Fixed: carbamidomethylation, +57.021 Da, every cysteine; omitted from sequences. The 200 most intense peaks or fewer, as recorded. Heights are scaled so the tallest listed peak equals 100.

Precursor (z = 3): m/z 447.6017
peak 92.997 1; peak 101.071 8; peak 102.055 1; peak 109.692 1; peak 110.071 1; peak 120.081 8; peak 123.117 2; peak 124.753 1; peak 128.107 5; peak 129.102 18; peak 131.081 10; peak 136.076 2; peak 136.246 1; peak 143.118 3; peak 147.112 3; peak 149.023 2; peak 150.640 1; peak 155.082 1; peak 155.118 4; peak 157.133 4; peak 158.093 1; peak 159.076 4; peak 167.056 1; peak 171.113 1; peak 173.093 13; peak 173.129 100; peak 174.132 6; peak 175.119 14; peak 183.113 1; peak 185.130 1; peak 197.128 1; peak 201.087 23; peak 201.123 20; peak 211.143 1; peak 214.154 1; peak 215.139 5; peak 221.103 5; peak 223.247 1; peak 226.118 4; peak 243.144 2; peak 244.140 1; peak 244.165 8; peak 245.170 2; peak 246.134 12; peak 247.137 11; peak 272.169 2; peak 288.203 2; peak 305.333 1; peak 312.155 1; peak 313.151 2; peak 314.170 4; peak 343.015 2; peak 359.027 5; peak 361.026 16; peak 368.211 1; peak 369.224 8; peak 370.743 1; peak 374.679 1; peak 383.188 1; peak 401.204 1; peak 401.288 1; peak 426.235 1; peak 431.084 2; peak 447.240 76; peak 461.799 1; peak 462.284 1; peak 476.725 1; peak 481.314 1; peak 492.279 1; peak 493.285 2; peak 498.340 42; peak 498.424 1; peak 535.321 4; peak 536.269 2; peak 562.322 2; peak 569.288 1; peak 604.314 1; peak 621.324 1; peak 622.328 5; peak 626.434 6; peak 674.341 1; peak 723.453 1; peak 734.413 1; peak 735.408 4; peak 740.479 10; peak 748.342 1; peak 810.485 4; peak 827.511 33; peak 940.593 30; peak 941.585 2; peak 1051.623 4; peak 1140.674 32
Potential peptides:
* TVAELSNKPIIR (99%)
Mods: none
Matched intensity: 59%
Bonds covered: 10 of 11
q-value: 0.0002
Interpreted peaks: 102.055 = imm E; 143.118 = int(VA-28); 158.093 = y1-17; 171.113 = int(VA); 173.093 = int(AE-28); 173.129 = a2; 174.132 = a2 iso1; 175.119 = y1; 183.113 = b2-18; 201.087 = int(AE); 201.123 = b2; 211.143 = int(PI); 243.144 = int(NK); 244.165 = a3; 245.170 = a3 iso1; 288.203 = y2; 314.170 = int(AEL); 370.743 = y6^2+; 401.204 = b4; 401.288 = y3; 461.799 = y8-18^2+; 462.284 = y8-17^2+; 481.314 = y4-17; 498.340 = y4; 535.321 = y9^2+; 562.322 = y10-17^2+; 626.434 = y5; 723.453 = y6-17; 740.479 = y6; 810.485 = y7-17; 827.511 = y7; 940.593 = y8; 1051.623 = y9-18; 1140.674 = y10

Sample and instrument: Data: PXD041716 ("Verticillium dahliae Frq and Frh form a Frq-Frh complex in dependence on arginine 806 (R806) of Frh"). Sampled organism(s): Verticillium dahliae JR2. Sample details: strain: JR2; material: mycelium; medium: simulated xylem medium; time: 2 days; extract: GFP pull-down eluate. The proteins underwent trypsin digestion. These spectra were measured on Q Exactive HF. Processing: isotope clusters collapsed and converted to charge 1; other peaks left as measured.